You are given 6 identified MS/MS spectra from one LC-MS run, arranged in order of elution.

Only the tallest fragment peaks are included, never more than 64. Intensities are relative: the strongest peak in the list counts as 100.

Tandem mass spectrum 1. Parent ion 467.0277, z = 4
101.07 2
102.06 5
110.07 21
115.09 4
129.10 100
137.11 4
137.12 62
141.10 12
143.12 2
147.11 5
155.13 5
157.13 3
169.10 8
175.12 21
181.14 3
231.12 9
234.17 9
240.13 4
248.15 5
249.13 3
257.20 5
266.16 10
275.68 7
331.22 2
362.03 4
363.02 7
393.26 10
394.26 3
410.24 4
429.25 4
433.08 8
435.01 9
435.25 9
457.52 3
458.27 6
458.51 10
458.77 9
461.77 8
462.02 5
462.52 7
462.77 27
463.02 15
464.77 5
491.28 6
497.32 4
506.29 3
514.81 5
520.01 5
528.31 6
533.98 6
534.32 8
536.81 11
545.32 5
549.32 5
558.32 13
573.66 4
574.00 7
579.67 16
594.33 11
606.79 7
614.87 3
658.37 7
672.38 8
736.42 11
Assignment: KHKKDISENKRAVRR 0.99
Mods: none
Bonds covered: 10 of 14
Assigned peaks:
101.07 2 ?
102.06 5 immonium E
110.07 21 immonium H
115.09 4 ?
129.10 100 ?
137.11 4 ?
137.12 62 ?
141.10 12 ?
143.12 2 ?
147.11 5 ?
155.13 5 ?
157.13 3 ?
169.10 8 ?
175.12 21 y1
181.14 3 ?
231.12 9 ?
234.17 9 ?
240.13 4 ?
248.15 5 b2-H2O
249.13 3 b2-NH3
257.20 5 ?
266.16 10 b2
275.68 7 ?
331.22 2 y2
362.03 4 ?
363.02 7 ?
393.26 10 y6²⁺
394.26 3 b3
410.24 4 y10³⁺
429.25 4 ?
433.08 8 ?
435.01 9 y14⁴⁺
435.25 9 y14⁴⁺+i
457.52 3 ?
458.27 6 ?
458.51 10 ?
458.77 9 ?
461.77 8 ?
462.02 5 ?
462.52 7 parent-H2O⁴⁺
462.77 27 parent-NH3⁴⁺
463.02 15 parent-NH3⁴⁺+i
464.77 5 ?
491.28 6 y12³⁺
497.32 4 ?
506.29 3 y8-NH3²⁺
514.81 5 y8²⁺
520.01 5 ?
528.31 6 ?
533.98 6 y13³⁺
534.32 8 y13³⁺+i
536.81 11 ?
545.32 5 ?
549.32 5 y9-H2O²⁺
558.32 13 y9²⁺
573.66 4 ?
574.00 7 ?
579.67 16 y14³⁺
594.33 11 ?
606.79 7 ?
614.87 3 y10²⁺
658.37 7 ?
672.38 8 y11²⁺
736.42 11 y12²⁺

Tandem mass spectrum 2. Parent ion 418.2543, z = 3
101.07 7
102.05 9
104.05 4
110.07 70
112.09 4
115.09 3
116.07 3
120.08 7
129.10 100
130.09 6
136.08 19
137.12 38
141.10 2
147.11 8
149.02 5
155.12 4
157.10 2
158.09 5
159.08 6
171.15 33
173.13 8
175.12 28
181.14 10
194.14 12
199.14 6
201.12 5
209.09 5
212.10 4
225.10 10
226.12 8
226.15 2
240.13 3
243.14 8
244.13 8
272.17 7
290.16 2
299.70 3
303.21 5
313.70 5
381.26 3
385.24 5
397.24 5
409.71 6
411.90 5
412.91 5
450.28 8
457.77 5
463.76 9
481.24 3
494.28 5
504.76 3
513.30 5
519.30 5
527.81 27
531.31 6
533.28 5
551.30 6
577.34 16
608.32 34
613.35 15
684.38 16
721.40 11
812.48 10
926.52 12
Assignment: VVKNKAYFKR 0.99
Mods: none
Bonds covered: 9 of 9
Assigned peaks:
101.07 7 ?
102.05 9 ?
104.05 4 ?
110.07 70 ?
112.09 4 immonium R-NH3
115.09 3 ?
116.07 3 ?
120.08 7 immonium F
129.10 100 ?
130.09 6 ?
136.08 19 immonium Y
137.12 38 ?
141.10 2 ?
147.11 8 ?
149.02 5 ?
155.12 4 b3-H2O²⁺
157.10 2 ?
158.09 5 y1-NH3
159.08 6 ?
171.15 33 a2
173.13 8 ?
175.12 28 y1
181.14 10 ?
194.14 12 ?
199.14 6 b2
201.12 5 ?
209.09 5 ?
212.10 4 ?
225.10 10 ?
226.12 8 ?
226.15 2 ?
240.13 3 ?
243.14 8 ?
244.13 8 ?
272.17 7 ?
290.16 2 ?
299.70 3 ?
303.21 5 y2
313.70 5 ?
381.26 3 ?
385.24 5 ?
397.24 5 ?
409.71 6 ?
411.90 5 ?
412.91 5 ?
450.28 8 y3
457.77 5 ?
463.76 9 y7²⁺
481.24 3 ?
494.28 5 ?
504.76 3 ?
513.30 5 ?
519.30 5 y8-NH3²⁺
527.81 27 y8²⁺
531.31 6 b9-NH3²⁺
533.28 5 ?
551.30 6 ?
577.34 16 y9²⁺
608.32 34 ?
613.35 15 y4
684.38 16 y5
721.40 11 ?
812.48 10 y6
926.52 12 y7

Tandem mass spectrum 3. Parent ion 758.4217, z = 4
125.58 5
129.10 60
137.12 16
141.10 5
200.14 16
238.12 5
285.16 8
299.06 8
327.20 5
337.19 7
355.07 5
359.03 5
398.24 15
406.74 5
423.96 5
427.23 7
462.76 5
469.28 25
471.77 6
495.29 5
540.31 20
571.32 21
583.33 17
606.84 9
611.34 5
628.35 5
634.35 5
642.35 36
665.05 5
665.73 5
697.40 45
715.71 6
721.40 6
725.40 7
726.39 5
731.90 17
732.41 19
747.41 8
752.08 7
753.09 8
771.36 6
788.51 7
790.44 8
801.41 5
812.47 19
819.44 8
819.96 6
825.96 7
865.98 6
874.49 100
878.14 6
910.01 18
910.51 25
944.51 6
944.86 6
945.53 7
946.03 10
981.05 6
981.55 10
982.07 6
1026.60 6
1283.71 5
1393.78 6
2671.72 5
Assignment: AKAKDQTKAQAAAPASVPAQAPKRTQAPTK 0.90
Mods: none
Bonds covered: 12 of 29
Assigned peaks:
125.58 5 ?
129.10 60 y1-H2O
137.12 16 ?
141.10 5 ?
200.14 16 b2
238.12 5 ?
285.16 8 ?
299.06 8 ?
327.20 5 y3-H2O
337.19 7 ?
355.07 5 ?
359.03 5 ?
398.24 15 y4-H2O
406.74 5 ?
423.96 5 ?
427.23 7 ?
462.76 5 ?
469.28 25 ?
471.77 6 b9²⁺
495.29 5 ?
540.31 20 y10-H2O²⁺
571.32 21 b11²⁺
583.33 17 y17³⁺
606.84 9 b12²⁺
611.34 5 ?
628.35 5 ?
634.35 5 ?
642.35 36 b6
665.05 5 ?
665.73 5 ?
697.40 45 y13²⁺
715.71 6 ?
721.40 6 ?
725.40 7 b7-H2O
726.39 5 b15²⁺
731.90 17 ?
732.41 19 ?
747.41 8 ?
752.08 7 ?
753.09 8 ?
771.36 6 ?
788.51 7 ?
790.44 8 y15²⁺
801.41 5 ?
812.47 19 ?
819.44 8 b17²⁺
819.96 6 ?
825.96 7 y16²⁺
865.98 6 y17-NH3²⁺
874.49 100 y17²⁺
878.14 6 y26³⁺
910.01 18 y18²⁺
910.51 25 y18²⁺+i
944.51 6 y28³⁺
944.86 6 ?
945.53 7 y19²⁺
946.03 10 y19²⁺+i
981.05 6 y20²⁺
981.55 10 y20²⁺+i
982.07 6 ?
1026.60 6 y9
1283.71 5 b13
1393.78 6 y13
2671.72 5 ?

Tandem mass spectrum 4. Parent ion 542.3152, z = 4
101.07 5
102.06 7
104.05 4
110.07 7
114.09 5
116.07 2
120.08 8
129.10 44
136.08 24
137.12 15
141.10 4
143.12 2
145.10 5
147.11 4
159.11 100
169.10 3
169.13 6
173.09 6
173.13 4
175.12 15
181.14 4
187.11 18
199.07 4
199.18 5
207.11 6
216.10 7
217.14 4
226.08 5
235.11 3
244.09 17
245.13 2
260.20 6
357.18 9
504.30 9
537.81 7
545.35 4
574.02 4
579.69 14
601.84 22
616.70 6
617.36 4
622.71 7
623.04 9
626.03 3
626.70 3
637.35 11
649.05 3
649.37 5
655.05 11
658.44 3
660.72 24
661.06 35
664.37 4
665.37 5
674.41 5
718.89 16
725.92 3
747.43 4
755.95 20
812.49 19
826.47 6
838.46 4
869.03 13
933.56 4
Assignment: SVNELIYKRGYGKINKKR 0.99
Mods: none
Bonds covered: 8 of 17
Assigned peaks:
101.07 5 ?
102.06 7 immonium E
104.05 4 ?
110.07 7 ?
114.09 5 ?
116.07 2 ?
120.08 8 ?
129.10 44 ?
136.08 24 immonium Y
137.12 15 ?
141.10 4 ?
143.12 2 ?
145.10 5 ?
147.11 4 ?
159.11 100 a2
169.10 3 b2-H2O
169.13 6 ?
173.09 6 ?
173.13 4 ?
175.12 15 y1
181.14 4 ?
187.11 18 b2
199.07 4 ?
199.18 5 ?
207.11 6 ?
216.10 7 NE-CO internal
217.14 4 ?
226.08 5 NE-H2O internal
235.11 3 ?
244.09 17 NE internal
245.13 2 ?
260.20 6 ?
357.18 9 NEL internal
504.30 9 y12³⁺
537.81 7 ?
545.35 4 y4
574.02 4 ?
579.69 14 y14³⁺
601.84 22 ?
616.70 6 ?
617.36 4 ?
622.71 7 y15³⁺
623.04 9 y15³⁺+i
626.03 3 ?
626.70 3 ?
637.35 11 ?
649.05 3 ?
649.37 5 ?
655.05 11 ?
658.44 3 ?
660.72 24 y16³⁺
661.06 35 y16³⁺+i
664.37 4 ?
665.37 5 ?
674.41 5 y11²⁺
718.89 16 ?
725.92 3 ?
747.43 4 y12-NH3²⁺
755.95 20 y12²⁺
812.49 19 y13²⁺
826.47 6 ?
838.46 4 ?
869.03 13 y14²⁺
933.56 4 y15²⁺

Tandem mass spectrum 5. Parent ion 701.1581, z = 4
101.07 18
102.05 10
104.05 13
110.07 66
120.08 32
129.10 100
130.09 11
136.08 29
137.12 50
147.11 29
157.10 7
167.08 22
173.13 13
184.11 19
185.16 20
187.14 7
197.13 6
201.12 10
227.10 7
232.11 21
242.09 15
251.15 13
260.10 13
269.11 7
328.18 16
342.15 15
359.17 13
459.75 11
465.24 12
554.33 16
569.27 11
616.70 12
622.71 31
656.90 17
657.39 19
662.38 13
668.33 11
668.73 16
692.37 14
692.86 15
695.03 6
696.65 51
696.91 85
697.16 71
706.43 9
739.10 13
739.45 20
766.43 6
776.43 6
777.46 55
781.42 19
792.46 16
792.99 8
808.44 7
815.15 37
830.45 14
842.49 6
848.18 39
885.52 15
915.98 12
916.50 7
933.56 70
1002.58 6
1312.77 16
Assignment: QMVIDVLHPGKATVPKTEIREKLAK 0.90
Mods: none
Bonds covered: 9 of 24
Assigned peaks:
101.07 18 a1
102.05 10 immonium E
104.05 13 immonium M
110.07 66 immonium H
120.08 32 ?
129.10 100 y1-H2O
130.09 11 y1-NH3
136.08 29 ?
137.12 50 ?
147.11 29 y1
157.10 7 ?
167.08 22 ?
173.13 13 ?
184.11 19 ?
185.16 20 ?
187.14 7 ?
197.13 6 VP internal
201.12 10 y2-NH3
227.10 7 ?
232.11 21 a2
242.09 15 b2-H2O
251.15 13 LH internal
260.10 13 b2
269.11 7 ?
328.18 16 VID internal
342.15 15 b3-NH3
359.17 13 b3
459.75 11 b8-H2O²⁺
465.24 12 DVLH internal
554.33 16 PGKATV internal
569.27 11 b5-H2O
616.70 12 ?
622.71 31 y17³⁺
656.90 17 y11²⁺
657.39 19 y11²⁺+i
662.38 13 ?
668.33 11 ?
668.73 16 ?
692.37 14 ?
692.86 15 ?
695.03 6 ?
696.65 51 parent-H2O⁴⁺
696.91 85 parent-NH3⁴⁺
697.16 71 parent-NH3⁴⁺+i
706.43 9 y12²⁺
739.10 13 y20³⁺
739.45 20 ?
766.43 6 ?
776.43 6 ?
777.46 55 y21³⁺
781.42 19 b7-H2O
792.46 16 y14²⁺
792.99 8 ?
808.44 7 ?
815.15 37 y22³⁺
830.45 14 ?
842.49 6 ?
848.18 39 y23³⁺
885.52 15 ?
915.98 12 ?
916.50 7 ?
933.56 70 y17²⁺
1002.58 6 ?
1312.77 16 y11

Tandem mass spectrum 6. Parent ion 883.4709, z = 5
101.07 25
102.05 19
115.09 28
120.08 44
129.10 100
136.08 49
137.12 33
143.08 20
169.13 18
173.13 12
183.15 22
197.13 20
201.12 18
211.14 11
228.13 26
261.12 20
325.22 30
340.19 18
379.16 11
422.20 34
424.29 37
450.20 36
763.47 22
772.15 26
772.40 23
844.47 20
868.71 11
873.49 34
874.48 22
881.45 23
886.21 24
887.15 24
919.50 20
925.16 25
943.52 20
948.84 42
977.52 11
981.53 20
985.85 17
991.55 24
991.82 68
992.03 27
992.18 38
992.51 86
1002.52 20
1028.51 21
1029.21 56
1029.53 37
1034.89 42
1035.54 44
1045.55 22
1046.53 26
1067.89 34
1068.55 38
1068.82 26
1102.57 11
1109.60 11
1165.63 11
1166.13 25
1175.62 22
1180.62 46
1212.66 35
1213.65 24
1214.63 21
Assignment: AASGYPVKVPLEVQEADEAKLQQTEAELRKVDEAIALFQ[Deamidated]K 0.90
Mods: deamidation on Q39
Bonds covered: 12 of 39
Assigned peaks:
101.07 25 immonium Q
102.05 19 immonium E
115.09 28 a2
120.08 44 immonium F
129.10 100 y1-H2O
136.08 49 immonium Y
137.12 33 ?
143.08 20 b2
169.13 18 ?
173.13 12 ?
183.15 22 ?
197.13 20 ?
201.12 18 ?
211.14 11 ?
228.13 26 ?
261.12 20 ?
325.22 30 PVK internal
340.19 18 PLE internal
379.16 11 ASGY internal
422.20 34 ?
424.29 37 PVKV internal
450.20 36 b5
763.47 22 ?
772.15 26 ?
772.40 23 ?
844.47 20 ?
868.71 11 ?
873.49 34 b9
874.48 22 ?
881.45 23 ?
886.21 24 ?
887.15 24 y23³⁺
919.50 20 ?
925.16 25 ?
943.52 20 ?
948.84 42 ?
977.52 11 ?
981.53 20 y17²⁺
985.85 17 ?
991.55 24 ?
991.82 68 ?
992.03 27 ?
992.18 38 y26³⁺
992.51 86 y26³⁺+i
1002.52 20 ?
1028.51 21 ?
1029.21 56 ?
1029.53 37 ?
1034.89 42 y27³⁺
1035.54 44 y9
1045.55 22 y18²⁺
1046.53 26 ?
1067.89 34 y28³⁺
1068.55 38 ?
1068.82 26 ?
1102.57 11 ?
1109.60 11 y19²⁺
1165.63 11 ?
1166.13 25 y20²⁺
1175.62 22 ?
1180.62 46 ?
1212.66 35 b12
1213.65 24 ?
1214.63 21 ?

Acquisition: The sample under study is from Homo sapiens. The protein sample was treated with trypsin for digestion. Acquired with HCD fragmentation.